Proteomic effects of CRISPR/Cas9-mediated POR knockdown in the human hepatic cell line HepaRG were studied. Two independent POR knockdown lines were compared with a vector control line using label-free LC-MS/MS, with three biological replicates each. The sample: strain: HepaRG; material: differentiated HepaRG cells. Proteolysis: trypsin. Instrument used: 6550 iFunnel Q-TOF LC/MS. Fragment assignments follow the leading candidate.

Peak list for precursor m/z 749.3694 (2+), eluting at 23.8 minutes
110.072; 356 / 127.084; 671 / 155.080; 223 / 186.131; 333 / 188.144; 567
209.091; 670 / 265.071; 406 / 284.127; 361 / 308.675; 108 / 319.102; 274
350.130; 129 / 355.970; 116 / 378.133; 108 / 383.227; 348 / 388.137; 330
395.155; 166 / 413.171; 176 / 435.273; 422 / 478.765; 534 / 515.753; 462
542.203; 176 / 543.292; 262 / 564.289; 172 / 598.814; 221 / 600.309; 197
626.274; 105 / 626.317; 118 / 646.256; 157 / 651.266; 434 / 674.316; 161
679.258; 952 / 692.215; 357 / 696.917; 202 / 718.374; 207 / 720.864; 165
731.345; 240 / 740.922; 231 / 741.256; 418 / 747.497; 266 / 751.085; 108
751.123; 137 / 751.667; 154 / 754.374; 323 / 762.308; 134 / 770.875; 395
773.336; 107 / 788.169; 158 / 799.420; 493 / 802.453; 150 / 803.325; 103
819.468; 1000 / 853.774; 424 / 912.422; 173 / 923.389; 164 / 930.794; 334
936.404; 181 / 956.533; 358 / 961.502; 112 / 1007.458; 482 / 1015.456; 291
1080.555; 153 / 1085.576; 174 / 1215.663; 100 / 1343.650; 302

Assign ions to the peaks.
435.273: y3 +LFR
819.468: y7
956.533: y8 +H
478.765: y8^2+
1085.576: y9 +E
543.292: y9^2+
1343.650: y11 +EE
720.864: y12^2+ +P
155.080: b2 +GP
284.127: b3 +E
413.171: b4 +E
542.203: b5 +E
679.258: b6 +H
802.453: y7-17
598.814: y10-18^2+
395.155: b4-18
127.084: a2
388.137: EEE internal
110.072: imm. H

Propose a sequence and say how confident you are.
1. GPEEEHPSVTLFR, confident